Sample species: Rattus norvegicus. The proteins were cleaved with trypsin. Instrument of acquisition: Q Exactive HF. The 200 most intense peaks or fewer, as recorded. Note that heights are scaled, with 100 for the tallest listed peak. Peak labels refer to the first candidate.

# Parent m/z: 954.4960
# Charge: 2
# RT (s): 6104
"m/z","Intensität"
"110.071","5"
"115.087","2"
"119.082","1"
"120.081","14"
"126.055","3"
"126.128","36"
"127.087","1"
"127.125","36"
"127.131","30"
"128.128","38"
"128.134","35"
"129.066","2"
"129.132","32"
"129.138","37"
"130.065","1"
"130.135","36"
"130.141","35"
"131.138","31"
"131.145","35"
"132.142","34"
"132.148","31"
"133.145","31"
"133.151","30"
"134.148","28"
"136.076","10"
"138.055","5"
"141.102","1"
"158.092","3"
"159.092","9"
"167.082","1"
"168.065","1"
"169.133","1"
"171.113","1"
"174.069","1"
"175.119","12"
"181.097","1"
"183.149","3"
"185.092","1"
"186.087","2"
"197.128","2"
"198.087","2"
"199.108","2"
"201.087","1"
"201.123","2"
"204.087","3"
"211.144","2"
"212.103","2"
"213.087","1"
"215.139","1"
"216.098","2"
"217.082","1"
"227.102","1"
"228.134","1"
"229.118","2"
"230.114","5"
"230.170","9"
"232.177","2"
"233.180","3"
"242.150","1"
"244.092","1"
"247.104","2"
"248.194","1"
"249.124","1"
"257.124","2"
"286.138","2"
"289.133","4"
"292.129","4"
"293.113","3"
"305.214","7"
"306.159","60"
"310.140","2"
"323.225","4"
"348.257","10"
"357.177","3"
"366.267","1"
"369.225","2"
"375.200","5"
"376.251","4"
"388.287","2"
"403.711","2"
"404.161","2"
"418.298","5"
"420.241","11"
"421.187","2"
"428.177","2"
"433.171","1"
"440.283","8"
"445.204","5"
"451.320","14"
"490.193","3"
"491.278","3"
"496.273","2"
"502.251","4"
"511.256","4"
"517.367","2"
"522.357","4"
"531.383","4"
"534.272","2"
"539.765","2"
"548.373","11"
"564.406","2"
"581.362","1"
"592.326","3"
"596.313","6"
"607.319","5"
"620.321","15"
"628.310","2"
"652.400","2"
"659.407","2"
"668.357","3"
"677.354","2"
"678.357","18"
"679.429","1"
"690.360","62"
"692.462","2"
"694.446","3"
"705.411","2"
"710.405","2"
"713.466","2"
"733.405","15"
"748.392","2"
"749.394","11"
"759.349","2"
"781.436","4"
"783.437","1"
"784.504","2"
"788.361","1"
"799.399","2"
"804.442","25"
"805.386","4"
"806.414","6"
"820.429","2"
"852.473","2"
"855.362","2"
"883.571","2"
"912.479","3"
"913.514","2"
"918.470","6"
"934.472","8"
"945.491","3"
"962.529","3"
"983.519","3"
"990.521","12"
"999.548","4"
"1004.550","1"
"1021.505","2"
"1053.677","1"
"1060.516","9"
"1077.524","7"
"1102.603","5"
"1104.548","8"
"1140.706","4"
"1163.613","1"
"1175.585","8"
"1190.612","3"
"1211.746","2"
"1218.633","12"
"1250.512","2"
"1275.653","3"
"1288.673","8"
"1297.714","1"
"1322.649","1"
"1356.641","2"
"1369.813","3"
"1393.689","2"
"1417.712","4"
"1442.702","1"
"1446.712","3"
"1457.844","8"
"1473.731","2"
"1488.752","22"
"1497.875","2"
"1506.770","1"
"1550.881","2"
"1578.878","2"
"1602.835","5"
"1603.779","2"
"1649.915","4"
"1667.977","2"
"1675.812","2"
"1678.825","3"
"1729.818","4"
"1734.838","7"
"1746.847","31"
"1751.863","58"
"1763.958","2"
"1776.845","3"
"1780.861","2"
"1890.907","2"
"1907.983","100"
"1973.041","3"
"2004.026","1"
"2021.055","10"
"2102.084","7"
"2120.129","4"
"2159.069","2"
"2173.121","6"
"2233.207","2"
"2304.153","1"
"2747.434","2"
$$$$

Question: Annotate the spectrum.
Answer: 126.128 is reporter ion, 127.125 is reporter ion, 127.131 is reporter ion, 128.128 is reporter ion, 128.134 is reporter ion, 129.132 is reporter ion, 129.138 is reporter ion, 130.135 is reporter ion, 130.141 is reporter ion, 131.138 is reporter ion, 131.145 is reporter ion, 132.142 is reporter ion, 132.148 is reporter ion, 133.145 is reporter ion, 133.151 is reporter ion, 134.148 is reporter ion, 158.092 is y1-NH3, 159.092 is Imm-W, 175.119 is y1, 286.138 is int. IDG, 289.133 is y2-NH3, 305.214 is intact tag, 306.159 is y2, 404.161 is y3-NH3, 420.241 is b1, 421.187 is y3, 491.278 is b2, 534.272 is y4, 592.326 is a3, 620.321 is b3, 690.360 is y6, 705.411 is a4, 733.405 is b4, 788.361 is y7-NH3, 804.442 is b5, 805.386 is y7, 918.470 is y8, 945.491 is p-H2O++, 962.529 is a6, 990.521 is b6, 1104.548 is y9, 1175.585 is y10, 1218.633 is b8, 1275.653 is b9, 1288.673 is y11, 1417.712 is y12, 1488.752 is y13, 1602.835 is b12, 1907.983 is p

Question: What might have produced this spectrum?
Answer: (tmtpro)-DAELAWIDGVLDMR
How sure: near certain

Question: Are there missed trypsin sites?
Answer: No, none.

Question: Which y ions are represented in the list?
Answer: y1, y2, y3, y4, y6, y7, y8, y9, y10, y11, y12 and y13.